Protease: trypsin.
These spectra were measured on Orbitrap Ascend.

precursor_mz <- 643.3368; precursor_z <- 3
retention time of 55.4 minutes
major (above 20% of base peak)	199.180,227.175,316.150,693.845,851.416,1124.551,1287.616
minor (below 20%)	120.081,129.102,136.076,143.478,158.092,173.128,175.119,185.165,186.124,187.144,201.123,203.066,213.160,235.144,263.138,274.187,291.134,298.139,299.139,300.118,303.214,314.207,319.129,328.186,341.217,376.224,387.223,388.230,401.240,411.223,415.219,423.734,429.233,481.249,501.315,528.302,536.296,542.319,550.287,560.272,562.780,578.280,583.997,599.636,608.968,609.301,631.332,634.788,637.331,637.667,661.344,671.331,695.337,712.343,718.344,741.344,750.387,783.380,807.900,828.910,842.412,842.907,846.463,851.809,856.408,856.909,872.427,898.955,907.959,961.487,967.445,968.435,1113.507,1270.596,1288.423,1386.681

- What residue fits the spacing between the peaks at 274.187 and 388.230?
  The match is asparagine (N): gap 114.043, residue mass 114.043.

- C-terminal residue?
  The residue is arginine (R).

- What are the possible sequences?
  LLSDIVYYDK(cam)C(cam)LNVR, 0.90

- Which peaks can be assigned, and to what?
  136.076: immonium Y, 158.092: y1-NH3, 173.128: int. LS-CO, 175.119: y1, 185.165: int. IV-CO, 199.180: a2, 201.123: int. LS, 203.066: int. SD, 213.160: int. IV, 227.175: b2, 235.144: int. VY-CO, 263.138: int. VY, 274.187: y2, 298.139: int. LSD-H2O, 314.207: b3, 316.150: int. LSD, 328.186: int. DIV, 376.224: int. IVY, 388.230: y3, 401.240: a4, 411.223: b4-H2O, 415.219: y6-NH3^2+, 423.734: y6^2+, 429.233: b4, 481.249: y7^2+, 501.315: y4, 542.319: b5, 562.780: y8^2+, 637.331: precursor-H2O^3+, 637.667: precursor-NH3^3+, 661.344: y5, 693.845: y10^2+, 750.387: y11^2+, 807.900: y12^2+, 842.412: y13-H2O^2+, 842.907: y13-NH3^2+, 846.463: y6, 851.416: y13^2+, 898.955: y14-H2O^2+, 907.959: y14^2+, 961.487: y7, 1124.551: y8, 1270.596: y9-NH3, 1287.616: y9, 1386.681: y10

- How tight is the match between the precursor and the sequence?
  From the calculated m/z, 643.3364, an error of +0.6 ppm follows.